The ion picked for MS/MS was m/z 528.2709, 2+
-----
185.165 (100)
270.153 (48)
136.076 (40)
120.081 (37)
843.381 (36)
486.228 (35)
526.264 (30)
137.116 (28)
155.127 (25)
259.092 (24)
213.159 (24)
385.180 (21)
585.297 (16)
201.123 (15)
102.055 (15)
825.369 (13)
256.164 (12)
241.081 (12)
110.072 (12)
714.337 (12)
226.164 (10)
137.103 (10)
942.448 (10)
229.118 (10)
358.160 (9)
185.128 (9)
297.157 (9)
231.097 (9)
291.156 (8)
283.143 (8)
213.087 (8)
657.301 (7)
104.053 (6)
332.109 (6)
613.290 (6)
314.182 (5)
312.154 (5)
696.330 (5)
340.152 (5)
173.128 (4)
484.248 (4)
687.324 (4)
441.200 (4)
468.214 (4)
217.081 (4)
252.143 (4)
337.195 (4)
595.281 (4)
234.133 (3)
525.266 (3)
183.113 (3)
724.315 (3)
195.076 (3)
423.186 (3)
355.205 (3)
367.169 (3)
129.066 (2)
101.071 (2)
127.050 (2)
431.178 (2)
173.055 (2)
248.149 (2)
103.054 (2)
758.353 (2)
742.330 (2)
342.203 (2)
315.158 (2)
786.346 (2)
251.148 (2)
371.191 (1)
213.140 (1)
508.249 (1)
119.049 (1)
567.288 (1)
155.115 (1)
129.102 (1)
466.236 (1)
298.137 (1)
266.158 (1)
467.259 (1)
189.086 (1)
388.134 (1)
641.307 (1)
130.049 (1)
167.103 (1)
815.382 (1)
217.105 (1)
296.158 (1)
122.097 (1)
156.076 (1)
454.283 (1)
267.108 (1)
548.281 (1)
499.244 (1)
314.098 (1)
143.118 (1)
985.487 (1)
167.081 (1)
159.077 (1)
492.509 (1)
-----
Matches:
1) LVEQ[Deamidated]VDHSK 99%
Mods: deamidation on Q4
Mass error: -2.1 ppm
Matched intensity: 36%
Bond coverage: 5 of 8
Neutral mass: 1054.527 Da
Interpreted peaks: 102.055 is E immonium; 110.072 is H immonium; 129.102 is y(1)-H2O+; 185.165 is a(2)+; 213.159 is b(2)+; 340.152 is int. VEQ[Deamidated]-H2O; 342.203 is b(3)+; 358.160 is int. VEQ[Deamidated]; 468.214 is y(4)-H2O+; 486.228 is y(4)+; 567.288 is y(5)-H2O+; 585.297 is y(5)+; 696.330 is y(6)-H2O+; 714.337 is y(6)+; 825.369 is y(7)-H2O+; 843.381 is y(7)+; 942.448 is y(8)+

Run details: Species sampled: Homo sapiens. Fragmentation: HCD.